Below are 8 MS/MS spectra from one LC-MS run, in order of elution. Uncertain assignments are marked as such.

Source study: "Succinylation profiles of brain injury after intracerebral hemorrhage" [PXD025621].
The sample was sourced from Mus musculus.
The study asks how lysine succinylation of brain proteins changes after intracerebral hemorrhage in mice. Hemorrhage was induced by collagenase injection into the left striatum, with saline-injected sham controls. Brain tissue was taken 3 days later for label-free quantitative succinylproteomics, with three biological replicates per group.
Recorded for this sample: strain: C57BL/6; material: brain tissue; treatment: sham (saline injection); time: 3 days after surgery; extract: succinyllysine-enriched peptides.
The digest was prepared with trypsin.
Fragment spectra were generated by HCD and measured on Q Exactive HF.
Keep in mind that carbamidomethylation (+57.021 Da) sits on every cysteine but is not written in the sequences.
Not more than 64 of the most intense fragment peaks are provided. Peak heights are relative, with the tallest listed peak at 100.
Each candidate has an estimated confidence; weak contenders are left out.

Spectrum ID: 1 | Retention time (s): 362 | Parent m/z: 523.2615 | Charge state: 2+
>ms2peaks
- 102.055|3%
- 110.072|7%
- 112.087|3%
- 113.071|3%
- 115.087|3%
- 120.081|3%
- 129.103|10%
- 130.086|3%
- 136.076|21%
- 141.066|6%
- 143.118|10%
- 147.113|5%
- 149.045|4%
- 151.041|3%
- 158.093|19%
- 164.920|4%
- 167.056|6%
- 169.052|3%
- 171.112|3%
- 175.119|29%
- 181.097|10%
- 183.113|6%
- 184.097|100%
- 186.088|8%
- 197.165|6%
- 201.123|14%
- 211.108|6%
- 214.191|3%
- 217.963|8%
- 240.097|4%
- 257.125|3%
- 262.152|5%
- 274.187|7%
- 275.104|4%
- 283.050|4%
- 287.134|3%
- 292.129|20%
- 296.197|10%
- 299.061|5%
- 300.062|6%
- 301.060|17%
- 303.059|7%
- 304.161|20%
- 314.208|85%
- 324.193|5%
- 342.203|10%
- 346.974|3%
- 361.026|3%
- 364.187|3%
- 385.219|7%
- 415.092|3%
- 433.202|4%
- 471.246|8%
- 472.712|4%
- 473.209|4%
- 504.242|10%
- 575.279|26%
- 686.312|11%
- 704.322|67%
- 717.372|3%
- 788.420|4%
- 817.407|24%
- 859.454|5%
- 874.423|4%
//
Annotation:
ion	m/z
y1	175.119
y2	304.161
y3	433.202
y4	504.242
y5	575.279
y6	704.322
y7	817.407
b2	342.203
b3	471.246
y1-NH3	158.093
y2-NH3	287.134
y6-H2O	686.312
b2-H2O	324.193
a1	201.123
a2	314.208
imm. E	102.055
imm. R-NH3	112.087
Proposed peptides:
1. K[Succinyl]LEAAEER: 0.99

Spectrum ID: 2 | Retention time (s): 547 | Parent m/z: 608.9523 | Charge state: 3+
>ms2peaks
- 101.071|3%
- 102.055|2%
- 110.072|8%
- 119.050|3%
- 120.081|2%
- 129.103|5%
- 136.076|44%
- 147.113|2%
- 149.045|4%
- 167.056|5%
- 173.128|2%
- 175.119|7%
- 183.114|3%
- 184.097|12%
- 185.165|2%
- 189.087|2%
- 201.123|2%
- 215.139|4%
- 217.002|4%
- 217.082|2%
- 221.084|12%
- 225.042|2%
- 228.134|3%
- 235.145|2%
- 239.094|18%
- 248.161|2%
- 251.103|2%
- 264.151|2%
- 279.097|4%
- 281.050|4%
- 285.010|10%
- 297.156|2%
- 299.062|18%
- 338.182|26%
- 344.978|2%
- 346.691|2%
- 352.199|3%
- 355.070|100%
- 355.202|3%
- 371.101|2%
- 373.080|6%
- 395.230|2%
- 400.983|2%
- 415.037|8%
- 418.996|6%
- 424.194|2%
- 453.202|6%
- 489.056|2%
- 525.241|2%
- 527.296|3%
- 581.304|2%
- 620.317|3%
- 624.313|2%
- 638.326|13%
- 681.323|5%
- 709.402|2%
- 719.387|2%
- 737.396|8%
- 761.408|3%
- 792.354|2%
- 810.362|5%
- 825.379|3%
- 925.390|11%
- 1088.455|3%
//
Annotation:
ion	m/z
y1	175.119
y2	338.182
y4	681.323
y5	810.362
y6	925.390
y7	1088.455
b2	215.139
b3	352.199
b6	638.326
b7	737.396
y5-H2O	792.354
b6-H2O	620.317
b7-H2O	719.387
a7	709.402
int. HTGQ	424.194
imm. Q	101.071
imm. E	102.055
imm. H	110.072
imm. Y	136.076
Proposed peptides:
1. ITHTGQVYDEK[Succinyl]DYR: 0.99

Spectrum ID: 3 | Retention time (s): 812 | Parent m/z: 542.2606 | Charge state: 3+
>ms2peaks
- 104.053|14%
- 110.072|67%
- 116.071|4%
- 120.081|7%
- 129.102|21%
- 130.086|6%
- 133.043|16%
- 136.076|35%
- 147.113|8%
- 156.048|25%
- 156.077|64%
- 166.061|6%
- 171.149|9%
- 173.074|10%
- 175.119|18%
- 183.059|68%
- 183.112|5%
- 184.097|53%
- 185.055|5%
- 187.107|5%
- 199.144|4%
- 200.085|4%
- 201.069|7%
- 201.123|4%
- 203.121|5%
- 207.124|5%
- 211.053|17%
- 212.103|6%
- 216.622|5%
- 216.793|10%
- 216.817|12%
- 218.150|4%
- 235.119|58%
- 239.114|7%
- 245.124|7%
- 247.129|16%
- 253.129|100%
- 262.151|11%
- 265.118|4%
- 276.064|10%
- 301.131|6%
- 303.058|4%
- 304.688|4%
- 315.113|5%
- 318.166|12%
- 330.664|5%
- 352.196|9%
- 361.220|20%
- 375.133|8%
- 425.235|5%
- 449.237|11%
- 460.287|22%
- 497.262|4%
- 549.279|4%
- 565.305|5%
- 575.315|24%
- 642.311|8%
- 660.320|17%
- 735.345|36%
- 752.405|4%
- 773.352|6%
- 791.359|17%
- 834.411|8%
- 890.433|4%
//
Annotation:
ion	m/z
y1	175.119
y2	262.151
y3	361.220
y4	460.287
y5	575.315
y6	735.345
y7	834.411
b5	660.320
b5 2+	330.664
b6	791.359
b7	890.433
y2-NH3	245.124
b5-H2O	642.311
b6-H2O	773.352
int. VCD	375.133
imm. M	104.053
imm. C(cam)	133.043
Proposed peptides:
1. KTDSK[Succinyl]MVCDVVSR: 0.98

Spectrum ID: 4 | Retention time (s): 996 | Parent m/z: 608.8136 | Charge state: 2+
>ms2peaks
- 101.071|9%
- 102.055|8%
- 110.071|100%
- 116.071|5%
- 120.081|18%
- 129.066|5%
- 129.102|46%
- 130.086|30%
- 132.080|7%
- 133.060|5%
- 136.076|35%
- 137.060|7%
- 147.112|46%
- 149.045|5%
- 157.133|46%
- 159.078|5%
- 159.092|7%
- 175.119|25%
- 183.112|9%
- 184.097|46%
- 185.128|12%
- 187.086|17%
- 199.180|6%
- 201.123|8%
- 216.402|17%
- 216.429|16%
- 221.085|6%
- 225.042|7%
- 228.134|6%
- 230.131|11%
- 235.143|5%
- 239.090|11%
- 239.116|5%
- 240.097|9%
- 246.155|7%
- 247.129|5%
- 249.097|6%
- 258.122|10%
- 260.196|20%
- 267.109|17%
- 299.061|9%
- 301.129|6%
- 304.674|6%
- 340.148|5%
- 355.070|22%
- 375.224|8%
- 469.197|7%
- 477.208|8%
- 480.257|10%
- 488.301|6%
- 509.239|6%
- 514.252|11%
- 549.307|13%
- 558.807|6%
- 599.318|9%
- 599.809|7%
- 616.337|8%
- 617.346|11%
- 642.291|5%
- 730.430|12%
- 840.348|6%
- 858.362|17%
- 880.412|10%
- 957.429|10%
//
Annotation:
ion	m/z
y1	147.112
y2	260.196
b2	267.109
b4	642.291
b6	858.362
b7	957.429
y1-H2O	129.102
y1-NH3	130.086
b2-H2O	249.097
b3-H2O	477.208
b6-H2O	840.348
a2	239.116
precursor-H2O 2+	599.809
imm. E	102.055
imm. H	110.071
imm. F	120.081
Proposed peptides:
1. HEK[Succinyl]FSEVLK: 0.99

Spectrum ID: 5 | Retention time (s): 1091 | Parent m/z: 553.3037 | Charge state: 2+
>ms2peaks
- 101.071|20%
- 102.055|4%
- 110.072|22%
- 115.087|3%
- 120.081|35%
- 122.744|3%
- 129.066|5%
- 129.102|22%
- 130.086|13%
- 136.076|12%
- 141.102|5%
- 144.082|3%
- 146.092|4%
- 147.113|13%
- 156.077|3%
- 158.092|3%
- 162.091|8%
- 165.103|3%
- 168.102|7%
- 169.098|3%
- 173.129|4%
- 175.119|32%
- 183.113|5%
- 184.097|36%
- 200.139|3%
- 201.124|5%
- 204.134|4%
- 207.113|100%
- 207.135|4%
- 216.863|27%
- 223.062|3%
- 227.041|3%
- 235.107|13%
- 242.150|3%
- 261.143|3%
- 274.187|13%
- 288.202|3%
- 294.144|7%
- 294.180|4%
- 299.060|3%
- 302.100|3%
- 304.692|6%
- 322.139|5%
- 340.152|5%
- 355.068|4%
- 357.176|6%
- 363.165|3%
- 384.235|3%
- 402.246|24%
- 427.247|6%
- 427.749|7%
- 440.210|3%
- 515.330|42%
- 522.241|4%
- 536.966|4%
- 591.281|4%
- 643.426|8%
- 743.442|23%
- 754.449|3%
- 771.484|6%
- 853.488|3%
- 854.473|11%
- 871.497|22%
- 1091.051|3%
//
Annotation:
ion	m/z
y1	175.119
y2	274.187
y3	402.246
y4	515.330
y5	743.442
y6	871.497
b2	235.107
b3	363.165
b4	591.281
y1-NH3	158.092
y3-H2O	384.235
y6-NH3	854.473
a2	207.113
int. IQ	242.150
int. QK[Succinyl]	357.176
imm. Q	101.071
imm. F	120.081
Proposed peptides:
1. SFQK[Succinyl]IQVR: 0.99

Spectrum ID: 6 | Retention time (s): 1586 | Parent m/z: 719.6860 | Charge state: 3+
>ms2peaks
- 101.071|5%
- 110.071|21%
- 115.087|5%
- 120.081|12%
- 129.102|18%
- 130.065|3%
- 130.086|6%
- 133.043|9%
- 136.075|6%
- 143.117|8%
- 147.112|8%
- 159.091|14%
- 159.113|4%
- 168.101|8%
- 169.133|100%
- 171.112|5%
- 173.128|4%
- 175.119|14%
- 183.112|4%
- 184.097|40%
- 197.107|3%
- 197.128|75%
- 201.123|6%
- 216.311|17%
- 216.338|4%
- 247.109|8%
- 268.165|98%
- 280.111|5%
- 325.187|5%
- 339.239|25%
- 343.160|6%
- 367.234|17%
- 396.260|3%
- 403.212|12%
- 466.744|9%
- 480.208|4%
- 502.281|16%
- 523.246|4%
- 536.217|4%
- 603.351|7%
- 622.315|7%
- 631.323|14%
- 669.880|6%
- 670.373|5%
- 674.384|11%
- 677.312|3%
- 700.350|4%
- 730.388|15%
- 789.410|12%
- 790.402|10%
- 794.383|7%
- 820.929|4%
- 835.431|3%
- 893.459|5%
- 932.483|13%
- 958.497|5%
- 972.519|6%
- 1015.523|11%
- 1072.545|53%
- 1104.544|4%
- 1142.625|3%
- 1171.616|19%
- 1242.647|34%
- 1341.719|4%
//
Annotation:
ion	m/z
y1	175.119
y5	603.351
y6	674.384
y7	789.410
y9	1104.544
b5	523.246
b6	622.315
b8	794.383
b9	893.459
imm. H	110.071
imm. C(cam)	133.043
imm. W	159.091
Proposed peptides:
1. AWGAHVTAVCSK[Succinyl]DASELVR: 0.90

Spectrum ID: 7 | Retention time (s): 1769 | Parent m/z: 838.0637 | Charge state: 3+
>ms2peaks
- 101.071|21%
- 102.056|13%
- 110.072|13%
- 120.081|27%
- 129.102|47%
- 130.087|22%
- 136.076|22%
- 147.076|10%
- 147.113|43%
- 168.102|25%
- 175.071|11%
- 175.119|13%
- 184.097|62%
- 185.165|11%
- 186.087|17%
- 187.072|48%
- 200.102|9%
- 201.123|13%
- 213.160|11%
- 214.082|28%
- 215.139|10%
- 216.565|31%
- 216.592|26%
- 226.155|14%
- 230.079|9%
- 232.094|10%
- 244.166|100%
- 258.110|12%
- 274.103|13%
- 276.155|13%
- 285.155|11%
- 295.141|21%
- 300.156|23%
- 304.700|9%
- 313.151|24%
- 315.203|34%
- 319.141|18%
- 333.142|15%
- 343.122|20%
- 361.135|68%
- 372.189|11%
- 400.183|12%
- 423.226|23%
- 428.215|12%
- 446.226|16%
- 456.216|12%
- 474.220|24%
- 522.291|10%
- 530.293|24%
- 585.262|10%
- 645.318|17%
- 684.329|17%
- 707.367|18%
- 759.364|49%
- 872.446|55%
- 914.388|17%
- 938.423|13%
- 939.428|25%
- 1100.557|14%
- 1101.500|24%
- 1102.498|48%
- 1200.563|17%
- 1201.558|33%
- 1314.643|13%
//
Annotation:
ion	m/z
y1	147.113
y2	244.166
y3	315.203
y5	530.293
y6	645.318
y7	759.364
y8	872.446
y9	1100.557
b9	914.388
y1-H2O	129.102
y1-NH3	130.087
y2-H2O	226.155
y8-NH3 2+	428.215
int. GEA	258.110
int. ANV	285.155
int. PSQ-H2O	295.141
int. LGE	300.156
int. PSQ	313.151
int. SANV	372.189
int. PSQS	400.183
int. PSQSAN	585.262
imm. Q	101.071
imm. E	102.056
Proposed peptides:
1. DDPSQSANVLGEAQK[Succinyl]LNDSQAPK: 0.90

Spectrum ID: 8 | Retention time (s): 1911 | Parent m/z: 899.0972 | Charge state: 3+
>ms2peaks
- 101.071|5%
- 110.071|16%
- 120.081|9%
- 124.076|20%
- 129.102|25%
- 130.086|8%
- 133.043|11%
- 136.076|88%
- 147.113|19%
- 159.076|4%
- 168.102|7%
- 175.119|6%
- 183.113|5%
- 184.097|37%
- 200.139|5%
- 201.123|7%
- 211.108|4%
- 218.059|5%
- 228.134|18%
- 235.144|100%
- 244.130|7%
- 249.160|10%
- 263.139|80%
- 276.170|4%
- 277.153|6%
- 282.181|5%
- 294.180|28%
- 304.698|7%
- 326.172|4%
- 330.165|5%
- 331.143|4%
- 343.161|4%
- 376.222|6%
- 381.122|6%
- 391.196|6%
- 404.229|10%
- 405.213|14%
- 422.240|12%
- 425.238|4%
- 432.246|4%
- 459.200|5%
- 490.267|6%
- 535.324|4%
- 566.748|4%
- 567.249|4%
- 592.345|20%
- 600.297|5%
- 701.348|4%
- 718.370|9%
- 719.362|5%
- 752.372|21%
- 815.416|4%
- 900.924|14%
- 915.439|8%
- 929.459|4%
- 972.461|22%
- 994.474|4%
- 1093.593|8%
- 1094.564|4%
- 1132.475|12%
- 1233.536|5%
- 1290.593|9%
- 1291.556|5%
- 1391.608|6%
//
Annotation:
ion	m/z
y1	147.113
y2	294.180
y3	422.240
y4	535.324
y5	592.345
y6	752.372
y7	915.439
y8	972.461
y9 2+	566.748
y10	1233.536
y12	1391.608
b2	263.139
b3	376.222
b4	490.267
b6	718.370
y1-H2O	129.102
y1-NH3	130.086
y2-H2O	276.170
y2-NH3	277.153
y3-H2O	404.229
y3-NH3	405.213
b6-NH3	701.348
b7-NH3	929.459
a2	235.144
int. TG	159.076
int. IN-CO	200.139
int. CG	218.059
int. IN	228.134
int. CGL	331.143
int. NLD	343.161
int. CGY	381.122
int. YIN	391.196
int. CGLQ	459.200
imm. Q	101.071
imm. F	120.081
imm. C(cam)	133.043
imm. Y	136.076
y9 2+ 13C	567.249
Proposed peptides:
1. VYINLDK[Succinyl]ETKTGTCGYCGLQFK: 0.70
2. VYINLDKETK[Succinyl]TGTCGYCGLQFK: 0.25